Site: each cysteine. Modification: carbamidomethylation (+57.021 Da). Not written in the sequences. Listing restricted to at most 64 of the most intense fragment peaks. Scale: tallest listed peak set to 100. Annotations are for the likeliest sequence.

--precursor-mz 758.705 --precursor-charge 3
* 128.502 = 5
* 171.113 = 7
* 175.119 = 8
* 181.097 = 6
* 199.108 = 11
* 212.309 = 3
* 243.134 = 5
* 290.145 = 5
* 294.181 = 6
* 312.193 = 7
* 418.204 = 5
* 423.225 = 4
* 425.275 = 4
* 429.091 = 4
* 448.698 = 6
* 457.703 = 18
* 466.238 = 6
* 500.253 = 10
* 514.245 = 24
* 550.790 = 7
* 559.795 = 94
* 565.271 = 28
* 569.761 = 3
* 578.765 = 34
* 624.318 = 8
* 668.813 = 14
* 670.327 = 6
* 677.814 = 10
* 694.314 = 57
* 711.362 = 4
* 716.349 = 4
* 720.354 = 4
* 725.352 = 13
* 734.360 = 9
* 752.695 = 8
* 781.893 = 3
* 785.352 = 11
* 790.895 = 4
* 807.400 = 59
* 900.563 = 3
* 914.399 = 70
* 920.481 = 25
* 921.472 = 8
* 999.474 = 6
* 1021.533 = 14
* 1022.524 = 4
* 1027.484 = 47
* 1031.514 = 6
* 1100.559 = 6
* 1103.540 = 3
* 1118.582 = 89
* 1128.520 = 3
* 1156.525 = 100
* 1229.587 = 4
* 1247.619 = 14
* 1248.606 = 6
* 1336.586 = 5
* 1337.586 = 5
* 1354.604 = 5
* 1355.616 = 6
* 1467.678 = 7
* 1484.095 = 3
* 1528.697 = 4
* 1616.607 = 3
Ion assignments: y1 at 175.119, y2 at 290.145, y3 at 418.204, y4 at 565.271, y5 at 694.314, y6 at 807.400, y7 at 920.481, y8 at 1021.533, y9 at 1118.582, y9 2+ at 559.795, y10 at 1247.619, y10 2+ at 624.318, b4 at 466.238, b6 at 670.327, b7 at 785.352, b8 at 914.399, b8 2+ at 457.703, b9 at 1027.484, b9 2+ at 514.245, b10 at 1156.525, b10 2+ at 578.765, b12 2+ at 677.814, b13 2+ at 734.360, b14 2+ at 790.895, y9-H2O at 1100.559, y9-H2O 2+ at 550.790, b8-H2O 2+ at 448.698, b10-H2O 2+ at 569.761, b12-NH3 at 1337.586, b12-H2O 2+ at 668.813, b13-H2O 2+ at 725.352, b14-H2O 2+ at 781.893, precursor-H2O 3+ at 752.695, int. PT-CO at 171.113, int. PT-H2O at 181.097, int. PT at 199.108, int. EI at 243.134, int. PTL-H2O at 294.181, int. PTL at 312.193, int. PTLI at 425.275
Peptide: RPPDGFDEIEPTLIEFQDR [very high]
Formula: C101H152N26O34
Backbone bonds with an ion: 14 of 18
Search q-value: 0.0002
Stretches of unproven order: R1-D4, G5-F6

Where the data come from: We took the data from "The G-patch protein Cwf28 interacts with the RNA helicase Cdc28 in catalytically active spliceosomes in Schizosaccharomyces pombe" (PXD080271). Sample organism: Schizosaccharomyces pombe. Proteolysis: trypsin. MS instrument: LTQ Orbitrap Elite | fragmentation: HCD.